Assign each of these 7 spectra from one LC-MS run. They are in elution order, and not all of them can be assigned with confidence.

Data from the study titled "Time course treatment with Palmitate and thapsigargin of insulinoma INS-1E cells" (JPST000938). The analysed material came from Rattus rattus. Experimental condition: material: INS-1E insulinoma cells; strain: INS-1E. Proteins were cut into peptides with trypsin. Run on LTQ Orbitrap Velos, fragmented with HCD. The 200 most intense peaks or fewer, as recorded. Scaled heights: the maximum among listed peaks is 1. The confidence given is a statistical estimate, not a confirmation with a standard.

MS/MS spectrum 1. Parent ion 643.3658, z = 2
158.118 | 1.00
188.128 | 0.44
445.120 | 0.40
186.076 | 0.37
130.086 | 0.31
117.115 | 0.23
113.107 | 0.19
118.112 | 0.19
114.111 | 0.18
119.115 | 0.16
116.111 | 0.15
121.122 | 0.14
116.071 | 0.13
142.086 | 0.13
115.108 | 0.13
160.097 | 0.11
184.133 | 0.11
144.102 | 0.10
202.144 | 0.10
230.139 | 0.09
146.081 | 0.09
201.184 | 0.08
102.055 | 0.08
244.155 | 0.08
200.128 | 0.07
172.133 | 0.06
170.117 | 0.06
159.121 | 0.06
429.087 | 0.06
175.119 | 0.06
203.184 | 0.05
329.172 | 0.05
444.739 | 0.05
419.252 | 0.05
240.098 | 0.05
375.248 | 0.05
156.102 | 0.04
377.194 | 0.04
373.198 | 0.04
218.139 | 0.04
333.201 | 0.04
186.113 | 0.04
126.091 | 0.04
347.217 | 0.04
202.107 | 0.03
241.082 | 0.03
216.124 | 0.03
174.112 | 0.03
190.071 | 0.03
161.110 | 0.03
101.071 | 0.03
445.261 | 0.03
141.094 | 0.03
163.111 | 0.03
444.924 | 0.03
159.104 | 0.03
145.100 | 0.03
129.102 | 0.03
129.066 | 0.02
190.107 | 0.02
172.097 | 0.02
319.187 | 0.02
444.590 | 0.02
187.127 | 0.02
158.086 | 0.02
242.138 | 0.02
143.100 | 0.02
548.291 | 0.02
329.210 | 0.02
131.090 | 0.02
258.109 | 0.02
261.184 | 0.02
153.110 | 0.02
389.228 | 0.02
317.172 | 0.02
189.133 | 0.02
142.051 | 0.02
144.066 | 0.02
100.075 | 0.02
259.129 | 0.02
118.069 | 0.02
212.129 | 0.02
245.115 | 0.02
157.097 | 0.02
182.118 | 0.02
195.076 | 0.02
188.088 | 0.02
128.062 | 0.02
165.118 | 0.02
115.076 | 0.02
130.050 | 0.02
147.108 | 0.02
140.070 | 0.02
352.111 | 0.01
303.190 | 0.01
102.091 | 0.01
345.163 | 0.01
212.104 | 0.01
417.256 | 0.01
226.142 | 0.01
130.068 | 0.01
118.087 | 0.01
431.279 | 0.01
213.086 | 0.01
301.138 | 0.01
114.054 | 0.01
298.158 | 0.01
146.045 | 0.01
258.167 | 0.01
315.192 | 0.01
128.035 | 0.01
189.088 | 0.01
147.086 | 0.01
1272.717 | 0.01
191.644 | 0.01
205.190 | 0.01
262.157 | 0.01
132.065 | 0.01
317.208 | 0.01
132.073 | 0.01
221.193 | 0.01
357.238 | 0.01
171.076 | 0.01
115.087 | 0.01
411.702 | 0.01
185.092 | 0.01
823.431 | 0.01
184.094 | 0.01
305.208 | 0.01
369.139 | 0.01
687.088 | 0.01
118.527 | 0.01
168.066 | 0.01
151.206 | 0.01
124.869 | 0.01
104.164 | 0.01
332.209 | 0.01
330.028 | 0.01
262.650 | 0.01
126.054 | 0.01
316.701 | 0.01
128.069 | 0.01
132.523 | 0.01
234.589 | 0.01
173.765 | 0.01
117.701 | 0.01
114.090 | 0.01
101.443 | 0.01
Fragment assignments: none
Potential peptides: unassigned
Observed mass: 1284.717 Da

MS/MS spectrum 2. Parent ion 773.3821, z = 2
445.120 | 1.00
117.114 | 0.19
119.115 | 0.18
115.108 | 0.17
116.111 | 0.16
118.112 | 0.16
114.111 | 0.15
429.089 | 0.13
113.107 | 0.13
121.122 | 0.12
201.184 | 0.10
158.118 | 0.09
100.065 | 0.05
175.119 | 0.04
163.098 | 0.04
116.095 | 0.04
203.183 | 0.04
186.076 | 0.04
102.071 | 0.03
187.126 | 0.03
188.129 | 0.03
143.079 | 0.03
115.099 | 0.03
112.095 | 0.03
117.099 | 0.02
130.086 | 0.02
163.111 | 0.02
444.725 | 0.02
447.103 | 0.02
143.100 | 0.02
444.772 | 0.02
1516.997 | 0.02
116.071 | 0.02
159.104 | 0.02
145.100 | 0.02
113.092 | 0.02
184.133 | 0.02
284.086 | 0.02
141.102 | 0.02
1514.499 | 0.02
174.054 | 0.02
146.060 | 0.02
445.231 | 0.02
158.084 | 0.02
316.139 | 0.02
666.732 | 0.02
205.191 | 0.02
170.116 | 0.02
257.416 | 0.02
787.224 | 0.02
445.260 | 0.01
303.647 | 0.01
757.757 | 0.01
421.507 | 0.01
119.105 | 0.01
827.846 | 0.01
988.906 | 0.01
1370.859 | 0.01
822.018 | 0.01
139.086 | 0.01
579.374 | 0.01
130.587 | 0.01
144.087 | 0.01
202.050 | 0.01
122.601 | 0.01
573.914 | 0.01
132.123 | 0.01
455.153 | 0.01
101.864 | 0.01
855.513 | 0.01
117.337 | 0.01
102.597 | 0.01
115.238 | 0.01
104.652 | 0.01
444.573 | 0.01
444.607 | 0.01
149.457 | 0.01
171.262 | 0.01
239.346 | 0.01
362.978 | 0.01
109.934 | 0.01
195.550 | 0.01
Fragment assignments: none
Potential peptides: unassigned
Observed mass: 1544.750 Da

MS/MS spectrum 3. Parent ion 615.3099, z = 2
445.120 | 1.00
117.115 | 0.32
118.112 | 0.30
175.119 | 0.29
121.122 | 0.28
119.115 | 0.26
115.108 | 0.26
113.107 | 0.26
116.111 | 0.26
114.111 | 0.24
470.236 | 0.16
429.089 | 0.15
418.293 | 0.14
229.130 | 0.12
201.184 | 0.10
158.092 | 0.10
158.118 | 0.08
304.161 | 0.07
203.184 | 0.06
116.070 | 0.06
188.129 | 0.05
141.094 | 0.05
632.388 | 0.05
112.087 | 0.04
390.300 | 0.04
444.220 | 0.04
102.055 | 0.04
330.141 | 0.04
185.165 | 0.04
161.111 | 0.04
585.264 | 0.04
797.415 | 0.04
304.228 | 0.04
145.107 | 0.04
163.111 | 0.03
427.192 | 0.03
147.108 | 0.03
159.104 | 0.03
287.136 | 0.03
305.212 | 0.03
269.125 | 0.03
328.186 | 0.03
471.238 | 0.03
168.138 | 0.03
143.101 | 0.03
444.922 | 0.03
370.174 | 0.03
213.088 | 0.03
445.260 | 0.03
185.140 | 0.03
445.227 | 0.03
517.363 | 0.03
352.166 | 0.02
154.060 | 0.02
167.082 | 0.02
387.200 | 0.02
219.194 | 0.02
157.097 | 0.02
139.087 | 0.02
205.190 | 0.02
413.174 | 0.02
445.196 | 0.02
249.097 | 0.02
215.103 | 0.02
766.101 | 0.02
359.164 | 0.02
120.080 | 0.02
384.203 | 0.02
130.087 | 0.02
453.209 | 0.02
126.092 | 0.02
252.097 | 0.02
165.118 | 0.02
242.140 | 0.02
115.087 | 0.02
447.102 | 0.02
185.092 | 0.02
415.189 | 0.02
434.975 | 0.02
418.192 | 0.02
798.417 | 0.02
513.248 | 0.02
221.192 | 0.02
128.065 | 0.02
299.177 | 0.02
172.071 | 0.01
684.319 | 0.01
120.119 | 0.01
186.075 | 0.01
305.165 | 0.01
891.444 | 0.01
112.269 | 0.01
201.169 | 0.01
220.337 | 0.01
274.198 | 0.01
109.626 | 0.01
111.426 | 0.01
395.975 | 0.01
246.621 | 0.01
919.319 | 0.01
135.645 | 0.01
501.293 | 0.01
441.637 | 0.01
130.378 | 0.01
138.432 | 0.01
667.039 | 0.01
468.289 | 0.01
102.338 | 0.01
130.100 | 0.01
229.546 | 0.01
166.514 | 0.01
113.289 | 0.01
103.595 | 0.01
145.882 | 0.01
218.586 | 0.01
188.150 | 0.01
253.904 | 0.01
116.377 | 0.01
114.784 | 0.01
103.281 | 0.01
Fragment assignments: none
Potential peptides: unknown
Observed mass: 1228.605 Da

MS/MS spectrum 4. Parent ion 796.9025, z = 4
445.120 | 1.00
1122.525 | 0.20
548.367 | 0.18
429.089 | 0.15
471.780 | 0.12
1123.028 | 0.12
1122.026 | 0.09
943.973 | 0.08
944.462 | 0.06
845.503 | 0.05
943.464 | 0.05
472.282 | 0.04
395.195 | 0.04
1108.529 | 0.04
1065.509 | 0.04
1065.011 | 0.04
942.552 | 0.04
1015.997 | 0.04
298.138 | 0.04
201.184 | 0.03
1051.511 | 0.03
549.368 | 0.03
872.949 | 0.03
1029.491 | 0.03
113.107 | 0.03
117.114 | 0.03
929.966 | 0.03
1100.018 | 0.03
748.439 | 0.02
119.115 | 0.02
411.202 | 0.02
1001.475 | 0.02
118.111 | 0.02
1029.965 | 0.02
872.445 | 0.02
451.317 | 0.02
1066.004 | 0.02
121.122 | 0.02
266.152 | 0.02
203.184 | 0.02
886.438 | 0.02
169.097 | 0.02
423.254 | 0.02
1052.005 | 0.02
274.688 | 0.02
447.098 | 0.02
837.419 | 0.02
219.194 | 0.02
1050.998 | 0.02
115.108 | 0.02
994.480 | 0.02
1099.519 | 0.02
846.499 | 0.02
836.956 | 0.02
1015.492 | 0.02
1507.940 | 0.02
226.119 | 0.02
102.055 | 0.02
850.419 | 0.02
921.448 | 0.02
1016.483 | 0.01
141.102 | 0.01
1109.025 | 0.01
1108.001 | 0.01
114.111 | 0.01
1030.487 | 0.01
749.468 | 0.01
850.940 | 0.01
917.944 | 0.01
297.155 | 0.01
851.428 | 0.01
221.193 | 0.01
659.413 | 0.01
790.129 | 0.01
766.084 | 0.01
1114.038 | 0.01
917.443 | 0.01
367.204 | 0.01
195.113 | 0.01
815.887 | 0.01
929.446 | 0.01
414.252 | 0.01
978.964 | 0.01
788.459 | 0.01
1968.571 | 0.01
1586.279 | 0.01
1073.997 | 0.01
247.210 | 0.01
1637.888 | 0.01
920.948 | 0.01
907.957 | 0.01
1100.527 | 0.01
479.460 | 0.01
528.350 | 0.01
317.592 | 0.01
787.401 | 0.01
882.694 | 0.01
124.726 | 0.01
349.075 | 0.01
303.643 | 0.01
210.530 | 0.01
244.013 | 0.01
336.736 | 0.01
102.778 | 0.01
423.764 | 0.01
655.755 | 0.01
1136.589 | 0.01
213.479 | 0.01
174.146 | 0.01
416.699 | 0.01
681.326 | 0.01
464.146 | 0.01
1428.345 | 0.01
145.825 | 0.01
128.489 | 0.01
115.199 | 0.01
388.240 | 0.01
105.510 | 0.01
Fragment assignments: none
Potential peptides: none found
Observed mass: 3183.581 Da

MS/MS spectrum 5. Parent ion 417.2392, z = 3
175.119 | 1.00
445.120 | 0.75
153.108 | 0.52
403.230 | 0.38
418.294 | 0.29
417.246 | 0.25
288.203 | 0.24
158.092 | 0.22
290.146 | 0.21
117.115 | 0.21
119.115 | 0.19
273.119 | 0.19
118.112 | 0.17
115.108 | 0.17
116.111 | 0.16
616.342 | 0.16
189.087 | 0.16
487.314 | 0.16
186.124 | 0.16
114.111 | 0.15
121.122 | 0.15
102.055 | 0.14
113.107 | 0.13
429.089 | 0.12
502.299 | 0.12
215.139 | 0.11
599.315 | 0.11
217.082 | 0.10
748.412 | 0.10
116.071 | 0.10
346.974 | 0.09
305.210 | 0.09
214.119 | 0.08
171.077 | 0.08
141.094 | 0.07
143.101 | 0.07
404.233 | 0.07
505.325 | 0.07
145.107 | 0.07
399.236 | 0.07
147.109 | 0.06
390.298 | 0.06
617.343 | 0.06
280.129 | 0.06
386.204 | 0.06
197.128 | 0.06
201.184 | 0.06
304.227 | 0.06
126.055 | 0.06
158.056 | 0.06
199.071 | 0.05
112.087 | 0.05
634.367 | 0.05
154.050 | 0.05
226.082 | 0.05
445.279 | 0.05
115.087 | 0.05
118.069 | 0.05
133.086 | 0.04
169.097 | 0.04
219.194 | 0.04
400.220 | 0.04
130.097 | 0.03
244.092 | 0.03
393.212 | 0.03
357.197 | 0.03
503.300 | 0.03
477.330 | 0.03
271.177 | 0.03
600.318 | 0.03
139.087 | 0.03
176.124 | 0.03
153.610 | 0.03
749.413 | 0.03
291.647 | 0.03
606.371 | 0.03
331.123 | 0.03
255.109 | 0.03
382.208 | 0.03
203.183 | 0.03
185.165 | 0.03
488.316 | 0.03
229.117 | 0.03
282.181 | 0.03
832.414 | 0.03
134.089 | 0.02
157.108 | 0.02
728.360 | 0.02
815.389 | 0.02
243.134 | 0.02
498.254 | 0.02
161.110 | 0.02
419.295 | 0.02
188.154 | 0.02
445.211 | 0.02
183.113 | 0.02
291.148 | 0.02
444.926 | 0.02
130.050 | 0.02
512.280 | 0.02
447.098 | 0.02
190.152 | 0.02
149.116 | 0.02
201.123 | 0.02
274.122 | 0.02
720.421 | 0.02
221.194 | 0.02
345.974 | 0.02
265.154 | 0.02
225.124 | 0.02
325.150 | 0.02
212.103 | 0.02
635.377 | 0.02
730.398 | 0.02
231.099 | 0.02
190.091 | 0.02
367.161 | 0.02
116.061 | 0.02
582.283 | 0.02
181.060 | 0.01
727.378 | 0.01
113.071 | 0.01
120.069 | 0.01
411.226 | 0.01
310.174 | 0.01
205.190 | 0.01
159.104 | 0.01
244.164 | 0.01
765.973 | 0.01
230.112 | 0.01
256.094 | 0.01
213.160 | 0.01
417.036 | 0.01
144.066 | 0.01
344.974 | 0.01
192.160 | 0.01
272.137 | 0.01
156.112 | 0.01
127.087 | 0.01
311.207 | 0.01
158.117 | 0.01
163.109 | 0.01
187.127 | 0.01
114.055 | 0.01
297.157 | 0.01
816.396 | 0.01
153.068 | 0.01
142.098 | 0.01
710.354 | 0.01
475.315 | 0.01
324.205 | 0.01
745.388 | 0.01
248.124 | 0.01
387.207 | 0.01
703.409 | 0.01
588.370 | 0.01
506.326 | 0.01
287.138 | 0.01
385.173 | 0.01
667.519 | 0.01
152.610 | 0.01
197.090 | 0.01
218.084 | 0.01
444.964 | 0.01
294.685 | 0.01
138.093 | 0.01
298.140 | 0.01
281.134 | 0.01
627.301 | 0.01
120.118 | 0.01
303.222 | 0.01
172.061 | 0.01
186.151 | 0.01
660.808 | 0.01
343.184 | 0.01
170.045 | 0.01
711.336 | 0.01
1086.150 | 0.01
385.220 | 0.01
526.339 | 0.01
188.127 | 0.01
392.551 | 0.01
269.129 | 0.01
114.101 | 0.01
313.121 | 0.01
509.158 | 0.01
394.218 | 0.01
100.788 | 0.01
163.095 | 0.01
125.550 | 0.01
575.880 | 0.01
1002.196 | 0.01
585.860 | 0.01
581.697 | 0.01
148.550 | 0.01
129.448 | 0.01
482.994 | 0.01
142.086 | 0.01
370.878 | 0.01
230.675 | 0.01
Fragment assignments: none
Potential peptides: no peptide assigned
Observed mass: 1248.696 Da
A peptide near this m/z would explain some peaks: [iTRAQ8plex]-LSENVIDR, charge 3, m/z 417.24; its peaks: y_1 at 175.119, y_2 at 290.146, y_3 at 403.230, y_4 at 502.299, b_2 at 505.325, y_5 at 616.342, b_3 at 634.367, y_6 at 745.388, b_4 at 748.412, y_7 at 832.414

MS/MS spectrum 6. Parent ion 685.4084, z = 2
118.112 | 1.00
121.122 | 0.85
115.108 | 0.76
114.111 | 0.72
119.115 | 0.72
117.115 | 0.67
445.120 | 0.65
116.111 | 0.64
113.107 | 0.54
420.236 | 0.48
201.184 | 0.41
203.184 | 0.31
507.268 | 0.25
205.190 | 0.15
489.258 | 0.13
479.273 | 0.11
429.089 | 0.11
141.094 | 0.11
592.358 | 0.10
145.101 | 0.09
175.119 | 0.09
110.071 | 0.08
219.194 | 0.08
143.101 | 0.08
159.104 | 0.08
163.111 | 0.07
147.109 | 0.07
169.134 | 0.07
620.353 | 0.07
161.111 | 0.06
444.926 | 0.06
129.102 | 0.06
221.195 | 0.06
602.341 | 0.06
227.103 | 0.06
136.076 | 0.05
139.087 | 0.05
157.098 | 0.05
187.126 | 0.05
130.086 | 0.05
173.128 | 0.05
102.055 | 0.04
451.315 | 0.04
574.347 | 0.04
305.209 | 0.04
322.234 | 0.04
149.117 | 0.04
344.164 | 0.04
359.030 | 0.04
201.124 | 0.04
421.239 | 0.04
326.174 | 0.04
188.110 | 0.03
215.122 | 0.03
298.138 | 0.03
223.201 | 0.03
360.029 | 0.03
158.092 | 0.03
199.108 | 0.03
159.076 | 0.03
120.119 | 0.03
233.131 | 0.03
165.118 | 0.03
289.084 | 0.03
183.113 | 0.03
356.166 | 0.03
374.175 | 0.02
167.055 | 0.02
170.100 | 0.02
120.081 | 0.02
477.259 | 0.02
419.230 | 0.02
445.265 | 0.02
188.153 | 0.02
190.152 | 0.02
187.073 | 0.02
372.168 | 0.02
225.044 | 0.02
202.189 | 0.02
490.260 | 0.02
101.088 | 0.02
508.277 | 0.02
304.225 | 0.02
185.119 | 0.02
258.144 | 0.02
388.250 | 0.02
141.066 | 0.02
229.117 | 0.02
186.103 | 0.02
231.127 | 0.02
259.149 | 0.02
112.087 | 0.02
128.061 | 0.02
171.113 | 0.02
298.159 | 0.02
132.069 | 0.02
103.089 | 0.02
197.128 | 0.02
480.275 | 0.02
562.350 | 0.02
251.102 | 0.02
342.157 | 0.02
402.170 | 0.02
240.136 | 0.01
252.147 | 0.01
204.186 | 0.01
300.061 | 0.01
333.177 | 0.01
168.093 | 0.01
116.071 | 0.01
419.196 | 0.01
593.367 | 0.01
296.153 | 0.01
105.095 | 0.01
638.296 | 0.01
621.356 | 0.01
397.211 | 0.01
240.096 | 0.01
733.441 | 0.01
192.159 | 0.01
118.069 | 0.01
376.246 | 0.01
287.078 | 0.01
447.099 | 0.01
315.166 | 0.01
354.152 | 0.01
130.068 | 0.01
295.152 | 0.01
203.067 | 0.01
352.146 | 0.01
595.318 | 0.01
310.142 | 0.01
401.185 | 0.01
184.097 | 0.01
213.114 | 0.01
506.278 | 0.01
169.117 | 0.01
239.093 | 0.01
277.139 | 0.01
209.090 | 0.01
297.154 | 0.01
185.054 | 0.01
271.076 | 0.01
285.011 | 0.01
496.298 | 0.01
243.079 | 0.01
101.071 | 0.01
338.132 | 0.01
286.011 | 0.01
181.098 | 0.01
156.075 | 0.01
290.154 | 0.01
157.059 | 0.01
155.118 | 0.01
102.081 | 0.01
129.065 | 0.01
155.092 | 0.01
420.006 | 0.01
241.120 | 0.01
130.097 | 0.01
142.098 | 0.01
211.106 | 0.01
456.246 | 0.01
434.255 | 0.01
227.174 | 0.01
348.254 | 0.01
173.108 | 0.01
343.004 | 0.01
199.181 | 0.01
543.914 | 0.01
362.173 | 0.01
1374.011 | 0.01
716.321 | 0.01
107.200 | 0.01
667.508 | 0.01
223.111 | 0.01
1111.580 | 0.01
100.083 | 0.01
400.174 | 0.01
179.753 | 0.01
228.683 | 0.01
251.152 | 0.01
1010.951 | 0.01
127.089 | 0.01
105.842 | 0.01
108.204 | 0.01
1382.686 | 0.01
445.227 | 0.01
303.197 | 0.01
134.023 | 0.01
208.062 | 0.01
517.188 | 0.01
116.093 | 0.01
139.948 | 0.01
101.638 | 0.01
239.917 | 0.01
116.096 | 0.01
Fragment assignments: none
Potential peptides: no peptide assigned
Observed mass: 1368.802 Da

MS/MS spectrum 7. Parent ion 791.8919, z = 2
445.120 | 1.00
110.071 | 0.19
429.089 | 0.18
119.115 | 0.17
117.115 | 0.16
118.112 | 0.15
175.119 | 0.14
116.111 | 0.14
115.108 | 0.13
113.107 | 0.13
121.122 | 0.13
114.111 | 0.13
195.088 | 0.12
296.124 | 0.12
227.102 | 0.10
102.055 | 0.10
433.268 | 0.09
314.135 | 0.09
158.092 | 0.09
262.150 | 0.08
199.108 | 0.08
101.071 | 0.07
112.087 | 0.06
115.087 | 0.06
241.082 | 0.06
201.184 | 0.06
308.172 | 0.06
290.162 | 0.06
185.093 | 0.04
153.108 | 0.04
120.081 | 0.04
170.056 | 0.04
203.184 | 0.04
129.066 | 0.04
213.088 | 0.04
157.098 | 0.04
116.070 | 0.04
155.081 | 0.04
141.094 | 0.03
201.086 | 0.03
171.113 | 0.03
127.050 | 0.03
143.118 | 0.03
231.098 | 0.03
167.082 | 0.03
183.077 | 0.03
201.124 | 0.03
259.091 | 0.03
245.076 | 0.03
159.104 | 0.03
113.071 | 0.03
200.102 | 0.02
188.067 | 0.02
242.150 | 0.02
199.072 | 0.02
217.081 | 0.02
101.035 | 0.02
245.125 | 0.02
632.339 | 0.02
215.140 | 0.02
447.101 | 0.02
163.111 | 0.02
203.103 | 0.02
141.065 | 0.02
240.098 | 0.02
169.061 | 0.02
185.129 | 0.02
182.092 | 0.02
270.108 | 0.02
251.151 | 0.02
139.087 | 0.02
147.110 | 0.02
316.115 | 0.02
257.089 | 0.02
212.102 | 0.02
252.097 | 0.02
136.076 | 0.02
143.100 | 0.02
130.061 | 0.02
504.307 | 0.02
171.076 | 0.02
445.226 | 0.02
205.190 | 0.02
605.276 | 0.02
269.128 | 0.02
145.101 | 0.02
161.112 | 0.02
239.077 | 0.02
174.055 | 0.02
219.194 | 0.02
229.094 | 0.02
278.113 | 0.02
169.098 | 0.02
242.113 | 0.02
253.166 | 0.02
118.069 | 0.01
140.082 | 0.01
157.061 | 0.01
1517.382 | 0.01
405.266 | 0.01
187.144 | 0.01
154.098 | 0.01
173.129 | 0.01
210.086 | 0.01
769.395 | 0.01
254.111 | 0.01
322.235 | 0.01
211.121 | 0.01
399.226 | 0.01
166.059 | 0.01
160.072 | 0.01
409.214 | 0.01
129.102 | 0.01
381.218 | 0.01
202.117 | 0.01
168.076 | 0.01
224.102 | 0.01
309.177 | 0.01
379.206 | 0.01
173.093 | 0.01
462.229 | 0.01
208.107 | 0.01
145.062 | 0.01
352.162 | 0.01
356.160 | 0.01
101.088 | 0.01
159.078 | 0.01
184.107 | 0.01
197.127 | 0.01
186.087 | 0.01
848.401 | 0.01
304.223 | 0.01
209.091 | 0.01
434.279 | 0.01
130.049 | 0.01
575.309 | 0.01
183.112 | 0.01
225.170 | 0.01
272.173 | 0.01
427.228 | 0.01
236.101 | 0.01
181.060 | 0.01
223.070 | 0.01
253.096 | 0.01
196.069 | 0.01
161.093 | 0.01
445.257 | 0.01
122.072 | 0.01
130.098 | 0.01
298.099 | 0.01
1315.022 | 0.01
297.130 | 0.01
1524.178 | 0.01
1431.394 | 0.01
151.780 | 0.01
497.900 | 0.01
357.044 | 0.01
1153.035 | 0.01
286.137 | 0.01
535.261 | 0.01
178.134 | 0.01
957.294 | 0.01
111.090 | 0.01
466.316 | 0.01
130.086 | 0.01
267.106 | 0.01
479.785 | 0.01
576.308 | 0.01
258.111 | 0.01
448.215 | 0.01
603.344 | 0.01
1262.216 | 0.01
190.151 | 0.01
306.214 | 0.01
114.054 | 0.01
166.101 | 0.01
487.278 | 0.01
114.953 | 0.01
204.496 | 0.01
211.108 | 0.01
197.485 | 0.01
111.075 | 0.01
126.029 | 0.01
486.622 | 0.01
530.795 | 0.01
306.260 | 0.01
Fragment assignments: none
Potential peptides: unidentified
Observed mass: 1581.769 Da